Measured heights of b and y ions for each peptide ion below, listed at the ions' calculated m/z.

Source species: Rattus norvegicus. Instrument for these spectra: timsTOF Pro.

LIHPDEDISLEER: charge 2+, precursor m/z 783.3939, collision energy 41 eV
mz=304.1616 height=47 assignment=y2+; mz=364.2343 height=100 assignment=b3+; mz=433.2041 height=32 assignment=y3+; mz=576.3140 height=26 assignment=b5+
mz=633.3203 height=25 assignment=y5+; mz=705.3566 height=24 assignment=b6+; mz=746.4043 height=28 assignment=y6+; mz=820.3835 height=42 assignment=b7+
mz=861.4312 height=11 assignment=y7+; mz=990.4738 height=10 assignment=y8+; mz=1105.5007 height=16 assignment=y9+; mz=1202.5536 height=53 assignment=y10+
mz=1262.6263 height=36 assignment=b11+; mz=1339.6124 height=4 assignment=y11+

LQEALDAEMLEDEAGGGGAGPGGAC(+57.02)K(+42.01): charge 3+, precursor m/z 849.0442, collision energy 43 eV
mz=371.1925 height=24 assignment=b3+; mz=442.2296 height=60 assignment=b4+; mz=494.2193 height=32 assignment=y12++; mz=555.3137 height=100 assignment=b5+
mz=670.3406 height=40 assignment=b6+; mz=741.3777 height=80 assignment=b7+; mz=870.4203 height=71 assignment=b8+; mz=873.3883 height=17 assignment=y10+
mz=987.4313 height=37 assignment=y12+; mz=1001.4608 height=22 assignment=b9+; mz=1058.4684 height=71 assignment=y13+; mz=1114.5449 height=39 assignment=b10+
mz=1243.5875 height=29 assignment=b11+; mz=1358.6144 height=29 assignment=b12+; mz=1487.6570 height=32 assignment=b13+

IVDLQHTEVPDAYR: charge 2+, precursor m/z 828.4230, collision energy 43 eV
mz=328.1867 height=74 assignment=b3+; mz=409.2194 height=74 assignment=y3+; mz=441.2708 height=83 assignment=b4+; mz=569.3293 height=91 assignment=b5+
mz=706.3882 height=65 assignment=b6+; mz=849.4101 height=78 assignment=y7+; mz=950.4578 height=65 assignment=y8+; mz=1087.5167 height=100 assignment=y9+
mz=1215.5753 height=47 assignment=y10+

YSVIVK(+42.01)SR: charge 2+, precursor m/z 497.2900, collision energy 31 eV
mz=251.1026 height=20 assignment=b2+; mz=262.1510 height=12 assignment=y2+; mz=350.1711 height=5 assignment=b3+; mz=432.2565 height=41 assignment=y3+
mz=463.2551 height=7 assignment=b4+; mz=531.3250 height=74 assignment=y4+; mz=562.3235 height=6 assignment=b5+; mz=644.4090 height=100 assignment=y5+
mz=743.4774 height=66 assignment=y6+; mz=819.4611 height=6 assignment=b7+; mz=830.5094 height=64 assignment=y7+

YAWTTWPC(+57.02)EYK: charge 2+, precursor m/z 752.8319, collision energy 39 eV
mz=235.1077 height=45 assignment=b2+; mz=421.1870 height=32 assignment=b3+; mz=439.2187 height=25 assignment=y3+; mz=522.2347 height=13 assignment=b4+
mz=599.2494 height=40 assignment=y4+; mz=623.2824 height=36 assignment=b5+; mz=696.3021 height=100 assignment=y5+; mz=809.3617 height=24 assignment=b6+
mz=882.3815 height=27 assignment=y6+; mz=906.4145 height=32 assignment=b7+; mz=983.4291 height=53 assignment=y7+; mz=1084.4768 height=70 assignment=y8+
mz=1270.5562 height=10 assignment=y9+; mz=1341.5933 height=12 assignment=y10+

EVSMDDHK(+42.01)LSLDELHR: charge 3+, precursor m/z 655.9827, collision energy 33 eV
mz=229.1183 height=11 assignment=b2+; mz=312.1779 height=24 assignment=y2+; mz=316.1503 height=38 assignment=b3+; mz=335.1694 height=11 assignment=y5++
mz=391.7114 height=18 assignment=y6++; mz=425.2619 height=17 assignment=y3+; mz=435.2274 height=17 assignment=y7++; mz=491.7694 height=24 assignment=y8++
mz=554.3045 height=18 assignment=y4+; mz=576.8222 height=19 assignment=y9++; mz=592.7662 height=22 assignment=b10++; mz=645.3517 height=23 assignment=y10++
mz=649.3083 height=14 assignment=b11++; mz=669.3315 height=45 assignment=y5+; mz=702.8651 height=18 assignment=y11++; mz=706.8218 height=31 assignment=b12++
mz=760.3786 height=38 assignment=y12++; mz=771.3430 height=13 assignment=b13++; mz=782.4155 height=24 assignment=y6+; mz=814.3036 height=13 assignment=b7+
mz=825.8989 height=13 assignment=y13++; mz=869.4149 height=100 assignment=y14++; mz=869.4476 height=41 assignment=y7+; mz=918.9491 height=13 assignment=y15++
mz=982.5316 height=26 assignment=y8+; mz=984.4091 height=13 assignment=b8+; mz=1097.4932 height=6 assignment=b9+; mz=1152.6372 height=15 assignment=y9+
mz=1184.5253 height=5 assignment=b10+

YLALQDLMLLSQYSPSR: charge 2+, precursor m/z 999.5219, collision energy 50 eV
mz=277.1547 height=99 assignment=b2+; mz=348.1918 height=86 assignment=b3+; mz=359.2037 height=70 assignment=y3+; mz=446.2358 height=68 assignment=y4+
mz=817.4454 height=75 assignment=b7+; mz=824.3897 height=100 assignment=y7+; mz=937.4738 height=13 assignment=y8+; mz=948.4859 height=68 assignment=b8+
mz=1050.5579 height=42 assignment=y9+; mz=1261.6860 height=60 assignment=b11+; mz=1294.6824 height=64 assignment=y11+; mz=1409.7094 height=49 assignment=y12+

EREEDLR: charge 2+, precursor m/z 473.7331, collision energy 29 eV
mz=288.2030 height=73 assignment=y2+; mz=403.2299 height=36 assignment=y3+; mz=415.1936 height=35 assignment=b3+; mz=532.2725 height=34 assignment=y4+
mz=544.2361 height=29 assignment=b4+; mz=659.2631 height=100 assignment=b5+; mz=661.3151 height=41 assignment=y5+; mz=772.3472 height=29 assignment=b6+

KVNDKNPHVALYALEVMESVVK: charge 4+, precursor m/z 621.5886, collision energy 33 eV
mz=516.7829 height=54 assignment=b9++; mz=561.3243 height=39 assignment=y5+; mz=690.3751 height=77 assignment=b12++; mz=690.8758 height=71 assignment=y12++
mz=692.3647 height=46 assignment=y6+; mz=725.8937 height=100 assignment=b13++; mz=726.3943 height=64 assignment=y13++; mz=791.4332 height=37 assignment=y7+
mz=846.9570 height=99 assignment=b15++; mz=920.4758 height=32 assignment=y8+; mz=933.4901 height=48 assignment=b8+; mz=1032.5585 height=39 assignment=b9+
mz=1033.5598 height=30 assignment=y9+